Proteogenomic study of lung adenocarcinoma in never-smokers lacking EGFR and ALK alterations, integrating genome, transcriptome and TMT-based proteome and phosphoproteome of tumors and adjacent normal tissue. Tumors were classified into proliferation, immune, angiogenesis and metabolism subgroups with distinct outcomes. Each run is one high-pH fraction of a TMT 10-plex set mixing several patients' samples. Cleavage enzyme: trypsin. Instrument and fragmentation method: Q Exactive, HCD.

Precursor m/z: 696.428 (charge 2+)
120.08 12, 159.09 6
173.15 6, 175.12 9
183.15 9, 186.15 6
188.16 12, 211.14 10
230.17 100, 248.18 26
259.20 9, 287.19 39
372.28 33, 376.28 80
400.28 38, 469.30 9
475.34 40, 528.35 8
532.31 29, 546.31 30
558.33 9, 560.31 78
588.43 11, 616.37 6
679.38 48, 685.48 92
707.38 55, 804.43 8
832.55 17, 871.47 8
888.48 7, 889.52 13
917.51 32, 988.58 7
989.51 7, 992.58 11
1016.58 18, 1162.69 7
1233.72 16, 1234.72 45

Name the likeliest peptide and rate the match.
[TMT6plex]-GLC[Carbamidomethyl]FPLVK[TMT6plex]
How sure: 99%

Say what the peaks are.
m/z 120.08: Imm-F
m/z 183.15: internal-PL-CO
m/z 211.14: internal-PL
m/z 230.17: tag ion
m/z 259.20: a1
m/z 287.19: b1
m/z 372.28: a2
m/z 376.28: y1
m/z 400.28: b2
m/z 475.34: y2
m/z 532.31: a3
m/z 560.31: b3
m/z 588.43: y3
m/z 679.38: a4
m/z 685.48: y4
m/z 707.38: b4
m/z 804.43: b5
m/z 832.55: y5
m/z 889.52: a6
m/z 917.51: b6
m/z 988.58: a7
m/z 992.58: y6
m/z 1016.58: b7